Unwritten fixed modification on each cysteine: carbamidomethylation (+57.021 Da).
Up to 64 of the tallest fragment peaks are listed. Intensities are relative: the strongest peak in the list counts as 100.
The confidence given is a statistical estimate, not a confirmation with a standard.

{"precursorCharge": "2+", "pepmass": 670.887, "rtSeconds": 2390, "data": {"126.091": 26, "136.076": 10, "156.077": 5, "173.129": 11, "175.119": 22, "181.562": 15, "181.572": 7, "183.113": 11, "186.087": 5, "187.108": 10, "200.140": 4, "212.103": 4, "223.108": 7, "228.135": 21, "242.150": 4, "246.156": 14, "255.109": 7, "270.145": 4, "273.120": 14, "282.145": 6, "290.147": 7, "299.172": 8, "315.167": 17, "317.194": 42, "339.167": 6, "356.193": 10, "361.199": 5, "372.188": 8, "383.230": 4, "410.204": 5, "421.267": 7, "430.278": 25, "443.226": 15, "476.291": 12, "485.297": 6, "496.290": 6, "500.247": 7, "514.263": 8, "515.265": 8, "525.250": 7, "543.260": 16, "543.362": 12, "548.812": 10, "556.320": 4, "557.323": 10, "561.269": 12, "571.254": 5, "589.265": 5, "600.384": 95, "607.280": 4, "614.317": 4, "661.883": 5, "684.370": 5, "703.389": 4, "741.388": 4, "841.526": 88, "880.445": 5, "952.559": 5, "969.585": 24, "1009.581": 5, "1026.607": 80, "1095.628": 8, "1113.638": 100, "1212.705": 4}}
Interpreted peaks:
- 1113.638: y11
- 600.384: y6
- 841.526: y8
- 1026.607: y10
- 317.194: y3
- 126.091: immonium K(ac)-17
- 430.278: y4
- 969.585: y9
- 175.119: y1
- 228.135: b3
- 315.167: b4
- 443.226: internal SGQK[+42.0106]
- 246.156: y2
- 273.120: internal SGQ
- 543.362: y5
- 187.108: internal VS
- 557.323: y11^2
- 356.193: internal GQK[+42.0106]
- 548.812: y11-17^2
- 299.172: internal QK[+42.0106]
- 372.188: b5
- 255.109: internal SGQ-18
- 500.247: b6
- 421.267: y8^2
- 485.297: y9^2
- 661.883: parent-18^2
- 952.559: y9-17
- 1009.581: y10-17
- 186.087: internal GQ
- 1212.705: y12
- 242.150: internal K[+42.0106]A
- 741.388: b8
- 200.140: a3
Possible identities: {"GAVSGQK[+42.0106]AGLIAAR": "99%"}
Mods: acetylation on K7
Calculated mass: 1339.7572 Da
Intensity explained: 76%
Backbone bonds with an ion: 11 of 13
Organism: Saccharomyces cerevisiae
Precursor neutral mass: 1339.759 Da
Stretches of unproven order: G1-A2, K7-A8

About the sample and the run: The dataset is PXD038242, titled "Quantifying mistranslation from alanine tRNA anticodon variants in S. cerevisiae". Sample: Saccharomyces cerevisiae. Conditions of this sample: material: cells; medium: medium lacking leucine and uracil. Digestion: trypsin. The peptide ions were fragmented by HCD; the mass spectrometer was Orbitrap Eclipse.